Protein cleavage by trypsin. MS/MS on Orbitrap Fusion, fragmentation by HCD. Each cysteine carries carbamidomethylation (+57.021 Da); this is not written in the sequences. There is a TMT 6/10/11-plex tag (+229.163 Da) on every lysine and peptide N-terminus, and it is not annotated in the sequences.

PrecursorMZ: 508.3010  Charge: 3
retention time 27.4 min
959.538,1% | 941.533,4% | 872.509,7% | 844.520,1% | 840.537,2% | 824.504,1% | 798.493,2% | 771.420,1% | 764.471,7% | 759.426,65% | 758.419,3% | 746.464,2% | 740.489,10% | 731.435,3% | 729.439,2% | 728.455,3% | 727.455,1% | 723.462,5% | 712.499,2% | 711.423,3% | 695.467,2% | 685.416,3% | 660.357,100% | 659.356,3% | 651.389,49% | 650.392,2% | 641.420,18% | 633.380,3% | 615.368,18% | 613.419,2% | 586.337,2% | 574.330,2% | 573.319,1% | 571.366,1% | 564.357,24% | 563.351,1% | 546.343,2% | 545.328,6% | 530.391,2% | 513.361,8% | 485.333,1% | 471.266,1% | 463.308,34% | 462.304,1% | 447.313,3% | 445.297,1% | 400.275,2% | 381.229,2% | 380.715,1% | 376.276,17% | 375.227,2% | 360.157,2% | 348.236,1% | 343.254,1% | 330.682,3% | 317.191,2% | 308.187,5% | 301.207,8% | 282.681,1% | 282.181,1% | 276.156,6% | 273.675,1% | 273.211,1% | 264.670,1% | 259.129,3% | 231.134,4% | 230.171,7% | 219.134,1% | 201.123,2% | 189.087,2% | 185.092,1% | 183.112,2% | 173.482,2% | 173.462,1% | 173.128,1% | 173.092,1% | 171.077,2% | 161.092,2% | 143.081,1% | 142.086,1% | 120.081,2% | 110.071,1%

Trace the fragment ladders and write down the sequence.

The 3+ precursor at m/z 508.3010 corresponds to a neutral mass of 1521.881 Da.

y ions, from the C-terminus, starting at water plus a proton (19.018):
y1 376.276: +357.258 = K(+229.16)
y2 463.308: +87.032 = S
y3 564.357: +101.049 = T
y4 651.389: +87.032 = S
y5 764.471: +113.082 = L/I
How far from the last y ion to MH+? 758.42 = a gap, not read here

We read the b series from the N-terminus, starting from a proton (1.007):
b1 301.207: +300.200 = A with the terminal +229.16
b3 545.328: +244.121 = a gap (could be F + P, or L/I + M, in either order)
b4 660.357: +115.029 = D
b5 759.426: +99.069 = V
b6 872.509: +113.083 = L/I
b7 959.538: +87.029 = S
From the final b ion to the whole peptide (MH+ minus water): 545.34 = a gap, not read here

Sequence with mass gaps: A<244.121>DVLSTSK. Any L could be I.

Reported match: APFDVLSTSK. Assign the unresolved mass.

Gap 244.121 -> PF (244.121)
Peptide mass: 1521.881 Da (calculated).

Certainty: secure
Labelled peaks:
660.357,b4
759.426,b5
651.389,y4
463.308,y2
564.357,y3
376.276,y1
301.207,b1
872.509,b6
230.171,tag ion
764.471,y5
545.328,b3
941.533,b7-H2O
731.435,a5
633.380,y4-H2O
546.343,y3-H2O
183.112,int. LS-H2O
360.157,int. PFD
161.092,int. ST-CO
317.191,y4-H2O^2
171.077,int. ST-H2O
120.081,imm. F
189.087,int. ST
746.464,y5-H2O
201.123,int. LS
445.297,y2-H2O
959.538,b7
844.520,a6
273.211,a1
282.681,y3^2
173.128,int. LS-CO
273.675,y3-H2O^2